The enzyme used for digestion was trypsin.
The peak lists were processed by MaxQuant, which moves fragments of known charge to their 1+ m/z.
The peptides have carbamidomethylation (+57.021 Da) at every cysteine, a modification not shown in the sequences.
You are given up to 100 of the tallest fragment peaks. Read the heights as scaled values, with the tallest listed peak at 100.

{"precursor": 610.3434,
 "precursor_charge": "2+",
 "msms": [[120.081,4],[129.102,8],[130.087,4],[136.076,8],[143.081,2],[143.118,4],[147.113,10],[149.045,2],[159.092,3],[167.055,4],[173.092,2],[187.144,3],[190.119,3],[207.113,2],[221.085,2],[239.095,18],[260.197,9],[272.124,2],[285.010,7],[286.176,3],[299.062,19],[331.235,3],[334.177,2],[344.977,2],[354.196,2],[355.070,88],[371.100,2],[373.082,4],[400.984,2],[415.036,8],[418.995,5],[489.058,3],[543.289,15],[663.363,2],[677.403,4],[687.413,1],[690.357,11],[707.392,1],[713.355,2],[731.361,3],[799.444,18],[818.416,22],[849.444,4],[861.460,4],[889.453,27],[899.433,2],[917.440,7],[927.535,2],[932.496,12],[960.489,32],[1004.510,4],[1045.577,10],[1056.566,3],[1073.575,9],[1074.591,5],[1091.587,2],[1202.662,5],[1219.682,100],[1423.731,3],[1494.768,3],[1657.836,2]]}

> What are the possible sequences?
RSLADFQAALK (99%)

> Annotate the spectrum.
imm F 120.081 | y1-18 129.102 | y1-17 130.087 | y1 147.113 | y2 260.197 | y3 331.235 | b5 543.289 | y6 677.403 | b6 690.357 | b7 818.416 | a8 861.460 | b8 889.453 | a9 932.496 | b9 960.489 | y10-18 1045.577 | b10 1073.575 | precursor 1219.682

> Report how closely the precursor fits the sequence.
The theoretical m/z is 610.3433, which gives an error of +0.1 ppm.

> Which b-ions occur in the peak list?
b5, b6, b7, b8, b9 and b10.

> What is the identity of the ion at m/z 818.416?
m/z 818.416: b7, the first 7 residues (RSLADFQ), charge 1+.

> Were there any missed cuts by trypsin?
Total missed: 1 (after R1).